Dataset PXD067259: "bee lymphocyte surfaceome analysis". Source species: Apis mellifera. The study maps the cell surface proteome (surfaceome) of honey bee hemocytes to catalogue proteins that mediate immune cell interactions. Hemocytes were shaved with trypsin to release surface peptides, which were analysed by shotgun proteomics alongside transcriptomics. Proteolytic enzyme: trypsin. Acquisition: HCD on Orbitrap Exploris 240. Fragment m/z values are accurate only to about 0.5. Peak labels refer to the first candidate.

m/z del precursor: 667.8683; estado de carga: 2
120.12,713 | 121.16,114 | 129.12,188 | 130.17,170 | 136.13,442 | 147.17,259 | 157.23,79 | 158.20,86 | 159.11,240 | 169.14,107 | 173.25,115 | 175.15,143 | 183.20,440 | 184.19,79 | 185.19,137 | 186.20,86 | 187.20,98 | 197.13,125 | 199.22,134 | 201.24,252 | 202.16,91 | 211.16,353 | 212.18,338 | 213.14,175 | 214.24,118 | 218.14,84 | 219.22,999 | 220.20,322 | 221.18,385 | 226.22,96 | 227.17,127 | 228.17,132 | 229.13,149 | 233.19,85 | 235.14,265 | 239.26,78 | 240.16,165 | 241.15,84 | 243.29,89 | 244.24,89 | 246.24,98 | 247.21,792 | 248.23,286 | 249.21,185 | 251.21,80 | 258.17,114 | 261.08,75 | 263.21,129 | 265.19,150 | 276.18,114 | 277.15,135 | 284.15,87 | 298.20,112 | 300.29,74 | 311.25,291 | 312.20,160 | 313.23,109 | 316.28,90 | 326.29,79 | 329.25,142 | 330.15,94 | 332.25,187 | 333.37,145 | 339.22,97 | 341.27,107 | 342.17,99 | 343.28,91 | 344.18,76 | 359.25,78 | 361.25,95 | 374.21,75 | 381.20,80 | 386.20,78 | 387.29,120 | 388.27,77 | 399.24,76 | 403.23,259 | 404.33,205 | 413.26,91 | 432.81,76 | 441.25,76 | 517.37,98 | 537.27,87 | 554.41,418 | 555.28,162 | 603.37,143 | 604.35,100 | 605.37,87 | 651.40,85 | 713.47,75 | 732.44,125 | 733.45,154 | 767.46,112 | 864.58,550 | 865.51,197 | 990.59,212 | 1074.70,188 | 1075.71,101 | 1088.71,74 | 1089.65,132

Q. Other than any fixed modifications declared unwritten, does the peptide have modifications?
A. No reportable modification.

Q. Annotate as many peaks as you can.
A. 147.17 [y1]; 218.14 [y2]; 332.25 [y3]; 1088.71 [y11]; 247.21 [b2]; 129.12 [y1-H2O]; 229.13 [b2-H2O]; 219.22 [a2]; 403.23 [y4 or b4]; 603.37 [y6 or b6]; 732.44 [y7 or b7]; 120.12 [Imm-F]

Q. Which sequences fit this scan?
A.
* VFVGTVESIANAK - secure, 99%

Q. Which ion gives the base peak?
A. m/z 219.22 is identified as a2, representing the first 2 residues (VF), charge 1+, minus CO.

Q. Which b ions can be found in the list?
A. b2.